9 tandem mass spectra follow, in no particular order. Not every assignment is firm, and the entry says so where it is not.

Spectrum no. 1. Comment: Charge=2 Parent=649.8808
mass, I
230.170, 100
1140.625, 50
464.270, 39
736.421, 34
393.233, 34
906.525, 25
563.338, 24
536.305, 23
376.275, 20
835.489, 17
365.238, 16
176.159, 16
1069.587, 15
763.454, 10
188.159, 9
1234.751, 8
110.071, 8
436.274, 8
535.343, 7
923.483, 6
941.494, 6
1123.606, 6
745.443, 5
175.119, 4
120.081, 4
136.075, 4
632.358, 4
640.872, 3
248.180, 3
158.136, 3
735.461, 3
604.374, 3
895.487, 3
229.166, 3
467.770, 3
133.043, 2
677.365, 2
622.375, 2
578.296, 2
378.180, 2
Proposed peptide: [TMT6plex]-YAVSLC[Carbamidomethyl]K[TMT6plex]
Certainty: 0.80
Lower-ranked matches: something else (0.20)
Peak assignments: Imm-C(cam) (133.043), Imm-Y (136.075), intact tag (230.170), a1 (365.238), y1 (376.275), b1 (393.233), a2 (436.274), b2 (464.270), a3 (535.343), y2 (536.305), b3 (563.338), b4-18 (632.358), precursor-18^2 (640.872), a5 (735.461), y4 (736.421), b5-18 (745.443), b5 (763.454), y5 (835.489), a6 (895.487), y6 (906.525), b6 (923.483)

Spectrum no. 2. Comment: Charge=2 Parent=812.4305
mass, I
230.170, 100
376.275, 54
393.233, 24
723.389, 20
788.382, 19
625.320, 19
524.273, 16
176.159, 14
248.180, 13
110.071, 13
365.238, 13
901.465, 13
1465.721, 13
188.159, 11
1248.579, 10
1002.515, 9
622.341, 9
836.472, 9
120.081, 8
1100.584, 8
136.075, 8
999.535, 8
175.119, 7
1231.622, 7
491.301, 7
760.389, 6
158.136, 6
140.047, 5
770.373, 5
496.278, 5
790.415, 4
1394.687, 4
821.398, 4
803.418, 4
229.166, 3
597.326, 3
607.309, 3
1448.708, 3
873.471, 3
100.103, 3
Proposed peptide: no reliable match

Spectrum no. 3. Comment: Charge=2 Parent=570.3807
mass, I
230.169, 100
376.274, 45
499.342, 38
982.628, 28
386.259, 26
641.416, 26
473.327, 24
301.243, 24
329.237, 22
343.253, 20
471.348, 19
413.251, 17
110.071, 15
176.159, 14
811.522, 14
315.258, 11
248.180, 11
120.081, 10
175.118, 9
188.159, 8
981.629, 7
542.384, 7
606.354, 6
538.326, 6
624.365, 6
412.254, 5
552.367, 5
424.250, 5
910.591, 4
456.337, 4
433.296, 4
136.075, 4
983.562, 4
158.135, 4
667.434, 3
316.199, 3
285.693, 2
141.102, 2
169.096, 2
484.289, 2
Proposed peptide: [TMT6plex]-VGIAPPK[TMT6plex]
Certainty: 0.55
Lower-ranked matches: something else (0.45)
Peak assignments: internal AP-28 (141.102), internal AP (169.096), intact tag (230.169), a1 (301.243), b1 (329.237), y1 (376.274), b2 (386.259), a3 (471.348), y2 (473.327), b3 (499.342), b4-18 (552.367), y4 (641.416), b5 (667.434), y6 (811.522)

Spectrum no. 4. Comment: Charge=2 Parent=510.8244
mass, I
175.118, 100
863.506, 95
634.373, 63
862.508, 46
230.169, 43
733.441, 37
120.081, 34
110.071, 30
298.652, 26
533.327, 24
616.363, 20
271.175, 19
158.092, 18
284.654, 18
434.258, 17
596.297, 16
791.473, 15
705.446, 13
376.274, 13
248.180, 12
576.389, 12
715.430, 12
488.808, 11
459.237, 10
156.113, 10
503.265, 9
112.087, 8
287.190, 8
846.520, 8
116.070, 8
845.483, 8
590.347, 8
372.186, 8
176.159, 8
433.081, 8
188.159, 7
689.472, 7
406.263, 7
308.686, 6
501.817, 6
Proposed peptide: [TMT6plex]-GFVTVLR
Certainty: 0.85
Lower-ranked matches: something else (0.15)
Modified residues: a TMT 6/10/11-plex tag on the N-terminus
Peak assignments: Imm-R-17 (112.087), Imm-F (120.081), y1-17 (158.092), y1 (175.118), intact tag (230.169), y2-17 (271.175), b1 (287.190), a2 (406.263), b2 (434.258), precursor-18^2 (501.817), b3 (533.327), b4-18 (616.363), b4 (634.373), a5 (705.446), b5-18 (715.430), b5 (733.441), b6 (846.520)

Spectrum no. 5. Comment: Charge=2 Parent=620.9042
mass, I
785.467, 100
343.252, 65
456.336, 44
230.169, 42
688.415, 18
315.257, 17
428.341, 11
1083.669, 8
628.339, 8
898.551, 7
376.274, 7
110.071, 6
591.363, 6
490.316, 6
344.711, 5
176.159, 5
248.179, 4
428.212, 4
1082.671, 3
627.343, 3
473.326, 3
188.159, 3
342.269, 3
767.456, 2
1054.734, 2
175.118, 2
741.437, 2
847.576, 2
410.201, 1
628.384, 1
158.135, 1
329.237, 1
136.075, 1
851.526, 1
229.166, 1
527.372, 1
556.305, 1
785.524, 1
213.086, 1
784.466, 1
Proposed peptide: unidentified

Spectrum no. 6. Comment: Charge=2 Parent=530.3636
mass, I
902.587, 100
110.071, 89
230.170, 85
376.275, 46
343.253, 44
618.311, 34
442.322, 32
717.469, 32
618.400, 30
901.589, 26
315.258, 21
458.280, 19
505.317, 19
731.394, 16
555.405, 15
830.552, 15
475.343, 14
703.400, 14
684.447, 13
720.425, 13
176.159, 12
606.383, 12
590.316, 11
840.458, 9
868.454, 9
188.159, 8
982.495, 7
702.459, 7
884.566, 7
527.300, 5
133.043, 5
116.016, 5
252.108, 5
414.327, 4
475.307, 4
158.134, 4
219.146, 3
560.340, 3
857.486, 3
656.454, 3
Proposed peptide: not identified

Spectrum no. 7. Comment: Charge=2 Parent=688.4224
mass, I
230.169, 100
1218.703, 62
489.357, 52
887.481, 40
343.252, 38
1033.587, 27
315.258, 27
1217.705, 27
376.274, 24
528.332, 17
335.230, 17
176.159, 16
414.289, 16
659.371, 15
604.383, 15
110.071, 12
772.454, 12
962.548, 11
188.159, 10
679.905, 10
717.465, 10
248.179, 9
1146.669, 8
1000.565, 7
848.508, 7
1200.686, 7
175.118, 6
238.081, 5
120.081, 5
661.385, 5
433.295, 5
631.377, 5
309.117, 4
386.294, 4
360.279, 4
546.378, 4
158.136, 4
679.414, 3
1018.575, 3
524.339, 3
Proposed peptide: [TMT6plex]-IANMLDLK[TMT6plex]
Certainty: 0.99
Modified residues: a TMT 6/10/11-plex tag on the N-terminus and a TMT 6/10/11-plex tag on K8; Protein's organism: Nematostella vectensis
Peak assignments: intact tag (230.169), a1 (315.258), b1 (343.252), y1 (376.274), a2 (386.294), b2 (414.289), y2 (489.357), b3 (528.332), y3 (604.383), a4 (631.377), b4 (659.371), precursor-18^2 (679.414), precursor-17^2 (679.905), y4 (717.465), b5 (772.454), y5 (848.508), b6 (887.481), y6 (962.548), b7 (1000.565), y7 (1033.587)

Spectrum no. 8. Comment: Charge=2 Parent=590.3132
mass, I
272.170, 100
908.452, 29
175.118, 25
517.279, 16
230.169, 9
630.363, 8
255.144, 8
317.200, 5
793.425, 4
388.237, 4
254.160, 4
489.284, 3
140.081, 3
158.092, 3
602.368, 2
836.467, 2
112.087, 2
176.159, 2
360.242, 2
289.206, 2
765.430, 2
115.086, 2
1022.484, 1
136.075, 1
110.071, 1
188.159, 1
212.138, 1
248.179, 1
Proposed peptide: [TMT6plex]-SAELYDPR
Certainty: 0.95
Modified residues: a TMT 6/10/11-plex tag on the N-terminus; Protein's organism: Nematostella vectensis
Peak assignments: Imm-R-17 (112.087), Imm-Y (136.075), y1-17 (158.092), y1 (175.118), intact tag (230.169), y2-18 (254.160), y2-17 (255.144), y2 (272.170), a1 (289.206), b1 (317.200), a2 (360.242), b2 (388.237), a3 (489.284), b3 (517.279), a4 (602.368), b4 (630.363), a5 (765.430), b5 (793.425), b6 (908.452)

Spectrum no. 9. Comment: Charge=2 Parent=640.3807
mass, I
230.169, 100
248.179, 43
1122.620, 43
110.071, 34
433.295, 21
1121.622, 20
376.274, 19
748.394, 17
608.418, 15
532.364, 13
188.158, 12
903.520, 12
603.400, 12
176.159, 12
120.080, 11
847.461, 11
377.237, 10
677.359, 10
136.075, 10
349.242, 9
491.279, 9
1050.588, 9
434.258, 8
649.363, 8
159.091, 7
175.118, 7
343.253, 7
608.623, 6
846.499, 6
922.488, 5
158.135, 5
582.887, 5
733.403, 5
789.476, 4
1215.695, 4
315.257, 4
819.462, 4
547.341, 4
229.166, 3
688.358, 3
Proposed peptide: [TMT6plex]-FGGWQVK[TMT6plex]
Certainty: 0.70
Lower-ranked matches: something else (0.30)
Peak assignments: Imm-F (120.080), Imm-W (159.091), intact tag (230.169), a1 (349.242), y1 (376.274), b1 (377.237), b2 (434.258), b3 (491.279), y3 (603.400), a4 (649.363), b4 (677.359), y4 (789.476), y5 (846.499), y6 (903.520)

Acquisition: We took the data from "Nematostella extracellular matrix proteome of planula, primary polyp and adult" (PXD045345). The sample under study is from Nematostella vectensis. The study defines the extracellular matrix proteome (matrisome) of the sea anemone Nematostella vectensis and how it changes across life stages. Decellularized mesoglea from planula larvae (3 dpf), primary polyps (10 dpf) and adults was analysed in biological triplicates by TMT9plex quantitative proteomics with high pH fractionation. enzyme=trypsin. Acquisition was done on Q Exactive.